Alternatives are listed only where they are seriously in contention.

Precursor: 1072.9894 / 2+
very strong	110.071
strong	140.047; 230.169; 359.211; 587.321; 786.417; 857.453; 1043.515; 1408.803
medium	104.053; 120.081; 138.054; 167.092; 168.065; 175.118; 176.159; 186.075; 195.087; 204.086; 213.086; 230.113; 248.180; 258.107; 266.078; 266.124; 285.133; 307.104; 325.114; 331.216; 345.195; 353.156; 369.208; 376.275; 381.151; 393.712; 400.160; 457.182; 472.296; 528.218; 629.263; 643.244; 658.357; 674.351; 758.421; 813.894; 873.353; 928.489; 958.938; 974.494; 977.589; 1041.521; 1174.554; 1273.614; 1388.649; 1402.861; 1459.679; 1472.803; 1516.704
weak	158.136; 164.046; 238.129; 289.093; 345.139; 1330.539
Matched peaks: immonium M = 104.053; immonium H = 110.071; immonium F = 120.081; internal-GH-CO = 167.092; internal-GH = 195.087; y2-NH3 = 213.086; y2 = 230.113; tag ion = 230.169; internal-AAD = 258.107; internal-AGH = 266.124; internal-HF = 285.133; a1 = 331.216; y3 = 345.139; b1 = 359.211; internal-DAGH = 381.151; internal-HFD = 400.160; internal-GHFD = 457.182; b2 = 472.296; b3 = 587.321; y5 = 629.263; b4 = 658.357; a5 = 758.421; b5 = 786.417; b6 = 857.453; b7 = 928.489; b8 = 1043.515; b9 = 1174.554; b10 = 1273.614; b11 = 1388.649; b12 = 1459.679; b13 = 1516.704
Best candidate: (tmt)-ELDAQAADMVDAGHFDPN [99%]
PTMs: a TMT 6/10/11-plex tag on the N-terminus
Mass error: -1.9 ppm
Bond coverage: 15 of 17
Taxon: Nematostella vectensis
Neutral mass: 2143.964 Da

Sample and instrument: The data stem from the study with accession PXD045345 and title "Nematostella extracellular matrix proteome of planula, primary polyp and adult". The origin of the sample is Nematostella vectensis. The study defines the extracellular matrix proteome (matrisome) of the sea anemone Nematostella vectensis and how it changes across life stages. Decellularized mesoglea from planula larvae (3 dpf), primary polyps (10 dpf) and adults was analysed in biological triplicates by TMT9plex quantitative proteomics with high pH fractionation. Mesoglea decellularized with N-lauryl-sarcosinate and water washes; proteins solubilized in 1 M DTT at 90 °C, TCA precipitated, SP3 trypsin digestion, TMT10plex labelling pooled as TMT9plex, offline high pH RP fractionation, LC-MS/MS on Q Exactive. The sample: material: decellularized mesoglea (extracellular matrix). Proteins were subjected to digestion with trypsin. The data come from Q Exactive.